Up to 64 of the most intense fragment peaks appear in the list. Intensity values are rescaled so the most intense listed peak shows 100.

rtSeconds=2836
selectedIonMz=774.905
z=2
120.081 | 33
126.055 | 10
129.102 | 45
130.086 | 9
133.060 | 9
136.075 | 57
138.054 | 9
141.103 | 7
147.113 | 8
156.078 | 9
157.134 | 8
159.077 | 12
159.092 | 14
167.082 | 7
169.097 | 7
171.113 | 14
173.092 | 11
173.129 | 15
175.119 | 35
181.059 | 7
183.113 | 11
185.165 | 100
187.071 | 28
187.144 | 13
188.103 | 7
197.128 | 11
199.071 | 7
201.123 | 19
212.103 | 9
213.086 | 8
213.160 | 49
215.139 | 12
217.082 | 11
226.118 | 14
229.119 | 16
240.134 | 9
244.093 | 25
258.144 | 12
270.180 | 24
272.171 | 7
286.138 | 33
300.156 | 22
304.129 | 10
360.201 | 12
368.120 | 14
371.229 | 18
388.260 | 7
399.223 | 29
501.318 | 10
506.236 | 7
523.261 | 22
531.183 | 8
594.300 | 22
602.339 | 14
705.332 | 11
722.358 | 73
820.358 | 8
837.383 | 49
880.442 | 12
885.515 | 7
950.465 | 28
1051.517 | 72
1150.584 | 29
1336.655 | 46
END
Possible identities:
- VIGEVTLDQAYGGAR, probability 99%
PTMs: none; Formula: C67H109N19O23; Calculated mass: 1547.7944 Da; Matched intensity: 72%; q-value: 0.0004
Peak assignments: 136.075 -> imm Y, 159.077 -> internal GE-CO, 171.113 -> internal IG, 173.129 -> internal VT-CO, 175.119 -> y1, 183.113 -> internal VT-H2O, 185.165 -> a2, 187.071 -> internal GE, 187.144 -> internal TL-CO, 197.128 -> internal TL-H2O, 201.123 -> internal VT, 213.160 -> b2, 215.139 -> internal TL, 229.119 -> internal EV, 244.093 -> internal DQ, 270.180 -> b3, 286.138 -> internal GEV, 300.156 -> internal IGE, 360.201 -> y4, 371.229 -> a4, 399.223 -> b4, 506.236 -> y5-NH3, 523.261 -> y5, 594.300 -> y6, 705.332 -> y7-NH3, 722.358 -> y7, 820.358 -> y8-NH3, 837.383 -> y8, 950.465 -> y9, 1051.517 -> y10, 1150.584 -> y11, 1336.655 -> y13

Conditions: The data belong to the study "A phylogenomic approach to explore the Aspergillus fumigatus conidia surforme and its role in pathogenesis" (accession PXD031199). Recorded for this sample: material: conidial surface peptides (trypsin shaving); medium: potato dextrose agar. Peptides were produced with trypsin as the protease. Instrument = Q Exactive HF.